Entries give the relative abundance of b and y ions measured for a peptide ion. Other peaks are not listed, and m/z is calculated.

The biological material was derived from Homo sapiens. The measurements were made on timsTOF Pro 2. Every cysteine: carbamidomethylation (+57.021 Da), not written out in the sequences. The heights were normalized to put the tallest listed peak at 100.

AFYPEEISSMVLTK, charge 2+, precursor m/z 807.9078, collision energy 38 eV
219.113 40 b2
248.160 21 y2
361.245 60 y3
382.176 28 b3
460.313 23 y4
479.229 12 b4
591.353 8 y5
608.271 4 b5
678.385 16 y6
737.314 4 b6
765.417 45 y7
850.398 24 b7
878.502 29 y8
1007.544 61 y9
1136.587 44 y10
1233.640 100 y11
1396.703 4 y12

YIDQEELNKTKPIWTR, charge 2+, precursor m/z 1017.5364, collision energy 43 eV
672.383 65 y5
778.325 39 b6
800.478 46 y6
901.525 80 y7
1005.452 44 b8
1143.663 89 y9
1234.595 19 b10
1362.690 46 b11
1514.833 100 y12

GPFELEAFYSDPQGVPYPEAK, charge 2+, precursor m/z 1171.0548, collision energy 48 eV
218.150 94 y2
444.245 52 y4
544.277 48 b5
607.309 28 y5
673.319 14 b6
704.361 100 y6
744.356 38 b7
860.451 55 y8
891.425 48 b8
1054.488 14 b9
1085.563 14 y10
1200.589 69 y11
1256.547 69 b11
1287.622 15 y12
1481.658 14 b13
1597.753 30 y14
1637.748 35 b15

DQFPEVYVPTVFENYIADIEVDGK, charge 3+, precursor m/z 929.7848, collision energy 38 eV
244.093 49 b2
319.161 64 y3
391.161 57 b3
418.230 30 y4
480.256 41 y9 2+
547.272 36 y5
561.787 46 y10 2+
617.257 16 b5
618.809 29 y11 2+
660.356 45 y6
716.325 40 b6
756.864 29 y13 2+
775.383 56 y7
806.399 21 y14 2+
846.420 62 y8
879.388 11 b7
905.449 100 y16 2+
954.983 11 y17 2+
959.504 45 y9
978.457 36 b8
1122.568 20 y10
1150.570 6 y20 2+
1176.557 12 b10
1199.097 47 y21 2+
1236.611 14 y11
1272.631 5 y22 2+
1275.626 12 b11
1365.653 12 y12
1422.694 13 b12
1512.722 26 y13
1551.737 12 b13

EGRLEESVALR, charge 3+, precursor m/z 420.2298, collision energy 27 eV
343.172 73 b3
359.240 100 y3
456.257 26 b4
458.309 12 y4
545.341 59 y5
565.320 40 y10 2+
674.383 27 y6
714.342 66 b6
801.374 23 b7
803.426 61 y7

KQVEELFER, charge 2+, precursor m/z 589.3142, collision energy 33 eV
564.314 93 y4
693.357 82 y5
822.399 71 y6
921.468 100 y7
1003.509 53 b8
1049.526 89 y8